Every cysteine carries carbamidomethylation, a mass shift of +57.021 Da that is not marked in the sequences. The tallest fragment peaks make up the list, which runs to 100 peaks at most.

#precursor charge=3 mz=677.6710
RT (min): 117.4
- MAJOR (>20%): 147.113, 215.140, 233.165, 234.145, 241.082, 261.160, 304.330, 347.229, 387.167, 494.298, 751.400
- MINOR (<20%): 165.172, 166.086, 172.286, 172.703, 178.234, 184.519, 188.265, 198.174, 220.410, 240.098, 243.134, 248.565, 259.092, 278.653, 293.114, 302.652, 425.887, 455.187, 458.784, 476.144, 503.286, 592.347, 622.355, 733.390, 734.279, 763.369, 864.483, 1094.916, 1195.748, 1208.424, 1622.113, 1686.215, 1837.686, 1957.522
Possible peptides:
* FLIENYEEEIEQFLSK, probability 99%
PTMs: none | Elemental formula: C94H139N19O31 | Error: +1.3 ppm | Explained intensity: 62% | Backbone bonds with an ion: 9 of 15 | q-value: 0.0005 | Neutral mass: 2029.991 Da | Residues whose order the peaks leave open: F1-L2, I3-E4, N5-E9
Explained peaks: 147.113 y1, 215.140 int. IE-CO, 233.165 a2, 234.145 y2, 241.082 int. EE-H2O, 243.134 int. IE, 259.092 int. EE, 261.160 b2, 293.114 int. YE, 347.229 y3, 494.298 y4, 503.286 b4, 622.355 y5, 733.390 y6-H2O, 751.400 y6, 763.369 b6-NH3, 864.483 y7

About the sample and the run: The protease used was trypsin. Instrument used: Q Exactive.